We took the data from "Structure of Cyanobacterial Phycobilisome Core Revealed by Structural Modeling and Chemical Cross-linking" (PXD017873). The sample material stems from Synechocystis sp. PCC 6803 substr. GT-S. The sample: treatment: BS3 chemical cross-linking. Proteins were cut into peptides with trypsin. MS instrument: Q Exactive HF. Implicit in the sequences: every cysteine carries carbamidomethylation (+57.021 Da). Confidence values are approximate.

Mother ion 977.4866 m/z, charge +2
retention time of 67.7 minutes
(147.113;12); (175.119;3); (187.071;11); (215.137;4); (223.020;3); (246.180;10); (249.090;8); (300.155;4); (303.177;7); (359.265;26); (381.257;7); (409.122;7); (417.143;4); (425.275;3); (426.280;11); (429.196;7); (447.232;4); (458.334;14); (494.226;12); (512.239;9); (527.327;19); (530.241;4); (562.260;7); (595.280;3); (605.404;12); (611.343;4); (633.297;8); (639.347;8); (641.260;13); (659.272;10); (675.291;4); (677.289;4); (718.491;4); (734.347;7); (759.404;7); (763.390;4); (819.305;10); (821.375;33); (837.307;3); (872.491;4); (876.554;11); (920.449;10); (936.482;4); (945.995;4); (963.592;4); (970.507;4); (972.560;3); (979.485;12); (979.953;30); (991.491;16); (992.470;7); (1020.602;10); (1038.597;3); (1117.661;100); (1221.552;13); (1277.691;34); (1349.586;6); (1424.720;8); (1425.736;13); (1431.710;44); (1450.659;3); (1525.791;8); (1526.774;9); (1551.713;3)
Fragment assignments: y1 147.11, GE internal 187.07, a2 215.14, y2 246.18, TM(ox) internal 249.09, b3 300.16, y3 359.27, TM(ox)C internal 409.12, b4 429.20, y4 458.33, b5-H2O 512.24, b5 530.24, y5 605.40, y12 2+ 639.35, b6-H2O 659.27, b6 677.29, y6 718.49, y14 2+ 763.39, b7-H2O 819.31, b7 837.31, y8 876.55, y9 963.59, y10 1020.60, y11 1117.66, y12 1277.69, b13 1349.59, y13 1424.72, y14 1525.79
ID: ELGETM(ox)CPGSSALFVLVK
How sure: 99%
Also possible: none
Modified residues: oxidation on M6
Calculated mass: 1952.9587 Da
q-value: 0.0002
Species: Synechocystis sp.